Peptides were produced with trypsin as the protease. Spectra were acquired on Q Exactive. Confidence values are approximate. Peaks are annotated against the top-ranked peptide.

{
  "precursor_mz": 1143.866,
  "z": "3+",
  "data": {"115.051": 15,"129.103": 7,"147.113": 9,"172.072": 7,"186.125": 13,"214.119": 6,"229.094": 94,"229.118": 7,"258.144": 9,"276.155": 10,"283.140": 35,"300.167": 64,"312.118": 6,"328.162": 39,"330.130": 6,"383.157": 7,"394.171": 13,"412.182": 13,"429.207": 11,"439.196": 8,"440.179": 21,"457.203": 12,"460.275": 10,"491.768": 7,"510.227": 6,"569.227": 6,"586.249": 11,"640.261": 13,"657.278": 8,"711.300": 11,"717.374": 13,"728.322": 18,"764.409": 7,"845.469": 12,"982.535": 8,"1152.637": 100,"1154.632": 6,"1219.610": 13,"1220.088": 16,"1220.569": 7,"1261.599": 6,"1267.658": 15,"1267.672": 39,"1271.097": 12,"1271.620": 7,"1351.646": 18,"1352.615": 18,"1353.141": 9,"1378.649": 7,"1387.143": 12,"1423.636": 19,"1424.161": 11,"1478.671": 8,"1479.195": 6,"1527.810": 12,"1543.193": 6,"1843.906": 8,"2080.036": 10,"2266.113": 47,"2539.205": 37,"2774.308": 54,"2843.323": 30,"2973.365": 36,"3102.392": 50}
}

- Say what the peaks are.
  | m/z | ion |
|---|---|
| 147.11 | y(1) |
| 276.16 | y(2) |
| 460.28 | y(4) |
| 717.37 | y(6) |
| 845.47 | y(7) |
| 982.54 | y(8) |
| 491.77 | y(8)++ |
| 1152.64 | y(10) |
| 1267.66 | y(11) |
| 1527.81 | y(13) |
| 764.41 | y(13)++ |
| 1843.91 | y(16) |
| 2080.04 | y(18) |
| 2266.11 | y(20) |
| 2539.21 | y(23) |
| 1351.65 | y(24)++ |
| 1387.14 | y(25)++ |
| 2973.37 | y(27) |
| 3102.39 | y(28) |
| 115.05 | b(2) |
| 229.09 | b(3) |
| 328.16 | b(4) |
| 457.20 | b(5) |
| 586.25 | b(6) |
| 657.28 | b(7) |
| 728.32 | b(8) |
| 129.10 | y(1)-H2O |
| 258.14 | y(2)-H2O |
| 1261.60 | y(23)-NH3++ |
| 1378.65 | y(25)-NH3++ |
| 1478.67 | y(27)-NH3++ |
| 1543.19 | y(28)-NH3++ |
| 439.20 | b(5)-H2O |
| 440.18 | b(5)-NH3 |
| 569.23 | b(6)-NH3 |
| 640.26 | b(7)-NH3 |
| 711.30 | b(8)-NH3 |
| 300.17 | a(4) |
| 429.21 | a(5) |
| 172.07 | internal GN |
| 186.13 | internal NV-CO |
| 214.12 | internal NV |
| 229.12 | internal VE |
| 312.12 | internal EEA-H2O |
| 330.13 | internal EEA |

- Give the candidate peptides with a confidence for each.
  GGNVEEAAYTGDGEHVNSDFLN[Deamidated]GLHKQEAIEK - very strong, 99%

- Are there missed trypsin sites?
  The missed-cleavage count is 1, with no cut after K26.

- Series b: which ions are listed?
  b2, b3, b4, b5, b6, b7 and b8.

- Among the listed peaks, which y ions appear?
  y1, y2, y4, y6, y7, y8, y10, y11, y13, y16, y18, y20, y23, y24, y25, y27 and y28.

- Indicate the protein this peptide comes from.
  Leucine--tRNA ligase (leuS, P36430), residues 362 to 393.